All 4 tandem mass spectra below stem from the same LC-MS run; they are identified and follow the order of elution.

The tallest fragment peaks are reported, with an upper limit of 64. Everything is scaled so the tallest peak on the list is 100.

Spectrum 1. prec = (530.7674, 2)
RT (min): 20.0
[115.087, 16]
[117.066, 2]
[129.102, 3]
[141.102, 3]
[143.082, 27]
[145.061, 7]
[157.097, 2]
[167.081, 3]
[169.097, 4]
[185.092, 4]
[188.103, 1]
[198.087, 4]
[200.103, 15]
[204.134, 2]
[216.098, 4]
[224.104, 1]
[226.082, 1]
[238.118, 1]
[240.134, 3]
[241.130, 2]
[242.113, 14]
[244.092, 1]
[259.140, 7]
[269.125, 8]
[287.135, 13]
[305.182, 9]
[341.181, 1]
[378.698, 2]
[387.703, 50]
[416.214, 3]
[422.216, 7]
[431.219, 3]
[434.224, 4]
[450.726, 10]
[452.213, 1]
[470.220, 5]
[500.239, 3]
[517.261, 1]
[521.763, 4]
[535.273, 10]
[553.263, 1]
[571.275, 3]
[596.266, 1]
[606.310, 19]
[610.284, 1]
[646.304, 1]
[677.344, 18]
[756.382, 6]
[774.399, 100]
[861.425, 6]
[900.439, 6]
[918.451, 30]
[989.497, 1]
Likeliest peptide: AAGSPAATETGK
Confidence in the match: almost certain
Order taken from the database: G11-K12
Matched peaks: a2 115.087; internal GS-CO 117.066; y1-H2O 129.102; internal PA-CO 141.102; b2 143.082; internal GS 145.061; internal SP-CO 157.097; internal SP-H2O 167.081; internal PA 169.097; internal SP 185.092; internal AGS-H2O 198.087; b3 200.103; y2 204.134; internal AGS 216.098; internal GSP-H2O 224.104; internal PAA 240.134; internal GSP 242.113; a4 259.140; b4-H2O 269.125; b4 287.135; y3 305.182; internal PAAT 341.181; y8-H2O++ 378.698; y8++ 387.703; y4-H2O 416.214; y9-H2O++ 422.216; y9++ 431.219; y4 434.224; y10-H2O++ 450.726; y5-H2O 517.261; parent-H2O++ 521.763; y5 535.273; internal PAATET 571.275; y6 606.310; y7 677.344; y8-H2O 756.382; y8 774.399; y9 861.425; y10-H2O 900.439; y10 918.451; y11 989.497

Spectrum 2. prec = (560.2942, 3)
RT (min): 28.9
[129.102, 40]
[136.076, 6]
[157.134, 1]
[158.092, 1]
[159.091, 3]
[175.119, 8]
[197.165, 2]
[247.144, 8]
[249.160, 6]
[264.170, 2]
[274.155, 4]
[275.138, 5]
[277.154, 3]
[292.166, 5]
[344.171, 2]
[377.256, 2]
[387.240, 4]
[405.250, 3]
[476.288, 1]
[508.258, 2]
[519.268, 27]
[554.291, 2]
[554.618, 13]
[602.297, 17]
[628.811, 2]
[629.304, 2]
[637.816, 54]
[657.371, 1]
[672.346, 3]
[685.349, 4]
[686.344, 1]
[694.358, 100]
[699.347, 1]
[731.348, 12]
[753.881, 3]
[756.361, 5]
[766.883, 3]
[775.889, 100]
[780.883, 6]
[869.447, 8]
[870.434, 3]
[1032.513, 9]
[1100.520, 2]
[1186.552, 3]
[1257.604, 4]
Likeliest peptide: KYIASTQRPDGTWR
Confidence in the match: almost certain
Order taken from the database: S5-T6, Q7-R8, P9-D10, G11-W13
Matched peaks: immonium Y 136.076; y1-NH3 158.092; immonium W 159.091; y1 175.119; internal YI-CO 249.160; a2 264.170; b2-H2O 274.155; b2-NH3 275.138; internal YI 277.154; b2 292.166; y2-NH3 344.171; a3 377.256; b3-H2O 387.240; b3 405.250; b4 476.288; y8++ 508.258; y4 519.268; parent-H2O+++ 554.291; parent-NH3+++ 554.618; y10++ 602.297; y11-H2O++ 628.811; y11-NH3++ 629.304; y11++ 637.816; y12-H2O++ 685.349; y12++ 694.358; y6 731.348; y13-H2O++ 766.883; y13++ 775.889; y10-NH3 1186.552; y11-NH3 1257.604

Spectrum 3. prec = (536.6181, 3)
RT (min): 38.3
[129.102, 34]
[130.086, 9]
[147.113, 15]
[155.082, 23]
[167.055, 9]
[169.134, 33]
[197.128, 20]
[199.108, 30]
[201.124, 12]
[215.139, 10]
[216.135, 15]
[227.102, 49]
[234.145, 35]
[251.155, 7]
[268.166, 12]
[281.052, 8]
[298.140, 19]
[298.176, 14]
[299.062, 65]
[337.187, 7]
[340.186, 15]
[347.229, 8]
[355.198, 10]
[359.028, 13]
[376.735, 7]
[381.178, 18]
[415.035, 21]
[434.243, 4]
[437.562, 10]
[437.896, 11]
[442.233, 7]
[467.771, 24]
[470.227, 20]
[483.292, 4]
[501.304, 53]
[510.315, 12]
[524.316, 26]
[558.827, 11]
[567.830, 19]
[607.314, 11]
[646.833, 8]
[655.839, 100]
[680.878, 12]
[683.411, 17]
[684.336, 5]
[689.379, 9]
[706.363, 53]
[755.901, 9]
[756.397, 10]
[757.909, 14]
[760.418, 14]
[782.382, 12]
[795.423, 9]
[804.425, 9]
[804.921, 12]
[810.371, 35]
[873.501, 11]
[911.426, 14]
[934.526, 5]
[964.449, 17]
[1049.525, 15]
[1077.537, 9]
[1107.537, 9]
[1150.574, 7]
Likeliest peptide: PVTPSRPEGGEPGLSK
Confidence in the match: almost certain
Order taken from the database: S5-E11, P12-G13
Matched peaks: y1-H2O 129.102; y1-NH3 130.086; y1 147.113; a2 169.134; b2 197.128; y2-H2O 216.135; y2 234.145; y5++ 251.155; internal PGL 268.166; b3 298.176; y3 347.229; internal PGLS 355.198; y13+++ 437.562; y13+++ isotope 437.896; y5-H2O 483.292; y5 501.304; y12++ 607.314; y13-H2O++ 646.833; y13++ 655.839; y14++ 706.363; y15++ 755.901; y15++ isotope 756.397; parent++ 804.425; parent++ isotope 804.921; b11 1107.537

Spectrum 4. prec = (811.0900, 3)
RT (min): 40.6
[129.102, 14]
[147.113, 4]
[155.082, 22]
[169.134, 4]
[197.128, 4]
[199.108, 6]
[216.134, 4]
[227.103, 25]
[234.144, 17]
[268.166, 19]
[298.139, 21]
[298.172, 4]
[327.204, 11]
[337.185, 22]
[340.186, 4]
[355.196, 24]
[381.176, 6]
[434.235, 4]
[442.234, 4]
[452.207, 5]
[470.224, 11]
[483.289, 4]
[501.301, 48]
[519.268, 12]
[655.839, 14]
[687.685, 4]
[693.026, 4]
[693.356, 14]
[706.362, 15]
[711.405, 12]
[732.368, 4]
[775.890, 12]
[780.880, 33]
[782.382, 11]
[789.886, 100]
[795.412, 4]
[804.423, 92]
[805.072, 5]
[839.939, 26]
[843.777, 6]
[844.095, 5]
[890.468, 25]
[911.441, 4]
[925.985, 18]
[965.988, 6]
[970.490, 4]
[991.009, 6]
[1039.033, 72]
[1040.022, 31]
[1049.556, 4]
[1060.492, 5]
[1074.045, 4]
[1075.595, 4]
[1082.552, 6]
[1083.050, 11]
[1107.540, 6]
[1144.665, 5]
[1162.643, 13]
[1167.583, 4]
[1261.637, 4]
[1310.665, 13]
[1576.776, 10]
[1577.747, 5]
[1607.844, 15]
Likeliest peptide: PGLSPEATAPVTPSRPEGGEPGLSK
Confidence in the match: almost certain
Order taken from the database: P5-E6, P10-V11, P13-R15, P16-E20, P21-L23
Matched peaks: y1-H2O 129.102; y1 147.113; b2 155.082; internal PV-CO 169.134; internal PV 197.128; internal TP 199.108; y2-H2O 216.134; internal PE 227.103; y2 234.144; b3 268.166; internal PEA 298.139; a4 327.204; b4-H2O 337.185; b4 355.196; b5-H2O 434.235; internal PEATA 470.224; y5-H2O 483.289; y5 501.301; y13++ 655.839; y14++ 706.362; y16-H2O++ 795.412; y16++ 804.423; parent-H2O+++ 805.072; y17++ 839.939; y18++ 890.468; y19++ 925.985; b20++ 965.988; y10 970.490; y21++ 1039.033; y22-NH3++ 1074.045; y22++ 1082.552; y22++ isotope 1083.050; y24++ 1167.583; y13 1310.665; y16 1607.844

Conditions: The sample was taken from Homo sapiens. Tandem mass spectra were obtained by HCD.